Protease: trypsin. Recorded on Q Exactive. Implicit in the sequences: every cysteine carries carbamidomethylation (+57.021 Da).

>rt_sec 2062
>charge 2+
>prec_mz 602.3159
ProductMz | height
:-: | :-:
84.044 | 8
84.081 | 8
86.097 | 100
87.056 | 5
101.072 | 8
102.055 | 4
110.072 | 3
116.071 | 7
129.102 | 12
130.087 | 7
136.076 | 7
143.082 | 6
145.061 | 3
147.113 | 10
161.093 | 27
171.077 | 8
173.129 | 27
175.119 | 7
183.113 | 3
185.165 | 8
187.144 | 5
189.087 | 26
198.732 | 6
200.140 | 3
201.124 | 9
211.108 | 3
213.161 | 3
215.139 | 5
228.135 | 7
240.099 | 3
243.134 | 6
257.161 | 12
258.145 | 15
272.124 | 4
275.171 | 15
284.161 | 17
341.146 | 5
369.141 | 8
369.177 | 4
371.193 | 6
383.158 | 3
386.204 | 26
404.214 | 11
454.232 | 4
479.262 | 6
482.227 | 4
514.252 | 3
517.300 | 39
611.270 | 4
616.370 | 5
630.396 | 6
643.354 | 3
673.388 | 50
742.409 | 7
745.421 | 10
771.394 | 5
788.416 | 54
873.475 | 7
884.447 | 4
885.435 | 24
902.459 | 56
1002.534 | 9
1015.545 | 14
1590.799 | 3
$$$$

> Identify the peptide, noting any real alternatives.
TSLNN[Deamidated]GVLEQK
Assignment confidence: 99%
Next best: none found

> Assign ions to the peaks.
y1 +K 147.11; y2 +Q 275.17; y3 +E 404.21; y4 +L 517.30; y5 +V 616.37; y6 +G 673.39; y7 +N[Deamidated] 788.42; y8 +N 902.46; y9 +L 1015.55; b2 +TS 189.09; y1-H2O 129.10; y1-NH3 130.09; y2-H2O 257.16; y2-NH3 258.15; y3-H2O 386.20; y7-NH3 771.39; y8-H2O 884.45; y8-NH3 885.44; b2-H2O 171.08; b3-H2O 284.16; a2 161.09; int SL-CO 173.13; int SL-H2O 183.11; int VL-CO 185.17; int LN-CO 200.14; int SL 201.12; int VL 213.16; int LE-CO 215.14; int LN 228.14; int LE 243.13; int N[Deamidated]GV 272.12; int LEQ 371.19; Imm-E-H2O 84.04; Imm-K-NH3 84.08; Imm-L/I 86.10; Imm-N 87.06; Imm-Q 101.07; Imm-E 102.06

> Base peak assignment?
The m/z 86.097 peak is Imm-L/I, meaning the immonium ion of leucine or isoleucine.

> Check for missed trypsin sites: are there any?
No, none.

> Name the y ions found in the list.
y1, y2, y3, y4, y5, y6, y7, y8 and y9.